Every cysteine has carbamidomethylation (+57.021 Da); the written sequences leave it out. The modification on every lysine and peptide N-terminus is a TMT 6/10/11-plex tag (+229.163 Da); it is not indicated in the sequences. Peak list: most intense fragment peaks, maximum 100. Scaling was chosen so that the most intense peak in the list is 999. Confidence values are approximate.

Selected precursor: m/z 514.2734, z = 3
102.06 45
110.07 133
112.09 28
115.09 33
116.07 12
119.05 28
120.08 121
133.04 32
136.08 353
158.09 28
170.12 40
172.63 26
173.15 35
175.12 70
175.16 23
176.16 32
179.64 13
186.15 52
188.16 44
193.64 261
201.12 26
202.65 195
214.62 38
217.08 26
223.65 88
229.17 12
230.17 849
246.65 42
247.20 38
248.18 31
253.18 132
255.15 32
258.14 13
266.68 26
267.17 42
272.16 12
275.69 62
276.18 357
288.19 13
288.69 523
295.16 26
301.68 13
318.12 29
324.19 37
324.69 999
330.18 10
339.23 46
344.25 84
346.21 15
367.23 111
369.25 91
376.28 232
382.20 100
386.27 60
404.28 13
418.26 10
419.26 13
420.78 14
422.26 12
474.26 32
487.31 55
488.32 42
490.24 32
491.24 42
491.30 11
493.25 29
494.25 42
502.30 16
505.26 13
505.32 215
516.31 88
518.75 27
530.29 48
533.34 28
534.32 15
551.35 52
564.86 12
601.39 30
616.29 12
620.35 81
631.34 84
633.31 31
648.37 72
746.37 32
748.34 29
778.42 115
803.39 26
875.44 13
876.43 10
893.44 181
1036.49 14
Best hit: RFN[Deamidated]DGTDEK 0.99
PTMs: deamidation on N3
Intensity explained: 51%
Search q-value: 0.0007
From protein: ATP synthase F(1) complex subunit alpha, mitochondrial (Atp5f1a, Q03265)
Residues: 231-239
Protein's organism: Mus musculus
Precursor neutral mass: 1539.798 Da
Residues the ladder does not order: G5-T6
Assigned peaks: 102.06 imm(E); 112.09 imm(R-NH3); 120.08 imm(F); 193.64 b1^2+; 230.17 tag ion; 267.17 b2^2+; 324.69 b3^2+; 376.28 y1; 382.20 b4^2+; 386.27 b1; 487.31 y2-H2O; 505.32 y2; 516.31 b2-NH3; 518.75 b7^2+; 533.34 b2; 620.35 y3; 631.34 b3-NH3; 648.37 b3; 746.37 b4-NH3; 778.42 y5; 803.39 b5-NH3; 875.44 y6-H2O; 893.44 y6; 1036.49 b7

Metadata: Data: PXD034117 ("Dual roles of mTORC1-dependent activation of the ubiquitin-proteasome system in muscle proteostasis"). Source species: Mus musculus. Sample details: material: skeletal muscle. Peptides were generated by digestion with trypsin. Mass spectrometer used: Q Exactive HF.